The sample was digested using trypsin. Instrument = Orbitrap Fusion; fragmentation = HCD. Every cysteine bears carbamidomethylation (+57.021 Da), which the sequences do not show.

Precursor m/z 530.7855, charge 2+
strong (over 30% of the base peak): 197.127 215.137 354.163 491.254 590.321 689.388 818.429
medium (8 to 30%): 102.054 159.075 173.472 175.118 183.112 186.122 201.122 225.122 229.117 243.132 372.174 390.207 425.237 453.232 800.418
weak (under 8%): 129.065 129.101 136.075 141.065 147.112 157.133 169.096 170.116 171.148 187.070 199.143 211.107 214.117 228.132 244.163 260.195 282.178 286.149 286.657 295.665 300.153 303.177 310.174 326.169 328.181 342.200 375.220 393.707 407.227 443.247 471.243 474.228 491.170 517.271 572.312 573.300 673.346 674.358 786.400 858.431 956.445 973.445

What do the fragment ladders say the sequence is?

The 2+ precursor ion, m/z 530.7855, has neutral mass 1059.556 Da.

y series (read from the C-terminus; start 19.018, water plus a proton):
y1 175.118: +156.100 = R
y2 303.177: +128.059 = Q
y3 390.207: +87.030 = S
y4 491.254: +101.047 = T
y5 590.321: +99.067 = V
y6 689.388: +99.067 = V
y7 818.429: +129.041 = E
From the last y ion up to MH+: 242.13 = possibly E + L/I, or K + N (order not shown)

The b ions, taken from the N-terminus, build up from a proton (1.007):
b2 243.132: +242.125 = possibly E + L/I, or K + N (order not shown)
b3 372.174: +129.042 = E
b4 471.243: +99.069 = V

Combined: [gap 242.125]EVVTSQR. These steps give only the mass of each gap.

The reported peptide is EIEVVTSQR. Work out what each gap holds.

242.125 Da is EI, whose residues add up to 242.127.
The peptide's calculated mass is 1059.556 Da.

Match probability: 0.99
Peak identities:
102.05 a(1)
171.15 internal VV-CO
175.12 y(1)
183.11 internal VT-H2O
199.14 internal VV
201.12 internal VT
211.11 internal EV-H2O
215.14 a(2)
225.12 b(2)-H2O
229.12 internal EV
243.13 b(2)
286.15 y(2)-NH3
286.66 y(5)-H2O 2+
295.67 y(5) 2+
303.18 y(2)
342.20 internal IEV
354.16 b(3)-H2O
372.17 b(3)
390.21 y(3)
443.25 a(4)
453.23 b(4)-H2O
471.24 b(4)
474.23 y(4)-NH3
491.25 y(4)
572.31 y(5)-H2O
573.30 y(5)-NH3
590.32 y(5)
689.39 y(6)
800.42 y(7)-H2O
818.43 y(7)